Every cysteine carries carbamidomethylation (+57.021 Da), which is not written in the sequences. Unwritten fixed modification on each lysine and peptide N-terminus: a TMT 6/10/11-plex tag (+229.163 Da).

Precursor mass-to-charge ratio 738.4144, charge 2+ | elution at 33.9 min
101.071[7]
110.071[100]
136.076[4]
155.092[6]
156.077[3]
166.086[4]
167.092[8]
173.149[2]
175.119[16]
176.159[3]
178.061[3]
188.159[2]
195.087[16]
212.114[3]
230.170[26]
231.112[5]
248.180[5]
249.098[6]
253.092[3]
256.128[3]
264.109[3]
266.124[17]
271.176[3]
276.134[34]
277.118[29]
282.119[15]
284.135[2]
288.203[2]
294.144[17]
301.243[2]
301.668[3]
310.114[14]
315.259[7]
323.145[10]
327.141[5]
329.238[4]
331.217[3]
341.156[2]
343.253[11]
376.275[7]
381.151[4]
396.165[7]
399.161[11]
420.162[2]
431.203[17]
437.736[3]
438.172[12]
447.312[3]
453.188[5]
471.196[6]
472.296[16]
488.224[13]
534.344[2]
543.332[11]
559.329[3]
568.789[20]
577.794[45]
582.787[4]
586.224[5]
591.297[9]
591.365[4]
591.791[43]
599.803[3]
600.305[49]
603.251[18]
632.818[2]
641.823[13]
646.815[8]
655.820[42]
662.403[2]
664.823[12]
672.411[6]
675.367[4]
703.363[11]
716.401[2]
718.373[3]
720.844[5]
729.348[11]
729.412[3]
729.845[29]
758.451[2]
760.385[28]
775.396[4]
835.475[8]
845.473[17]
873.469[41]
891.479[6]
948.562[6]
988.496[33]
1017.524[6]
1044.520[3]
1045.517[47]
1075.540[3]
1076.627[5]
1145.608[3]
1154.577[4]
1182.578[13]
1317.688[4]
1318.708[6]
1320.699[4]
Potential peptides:
  TNCLGVSNIIR (prob. 90%)
PTMs: only the fixed ones
Formula: C59[13C]4H111N18[15N]O19S
Intensity explained: 6%
Bond coverage: 6 of 10
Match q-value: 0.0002
Fragment matches:
y1: 175.119
cleaved tag: 230.170
y2-NH3: 271.176
y2: 288.203
b1: 331.217
b4: 718.373
precursor-H2O(2+): 729.412
y7: 758.451
b5: 775.396
b8: 1075.540
y10: 1145.608

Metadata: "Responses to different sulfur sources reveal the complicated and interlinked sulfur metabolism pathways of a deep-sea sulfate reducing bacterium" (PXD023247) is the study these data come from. Organism: Oceanidesulfovibrio marinus. Enzyme: trypsin. How were the spectra acquired? On Q Exactive Plus, using HCD.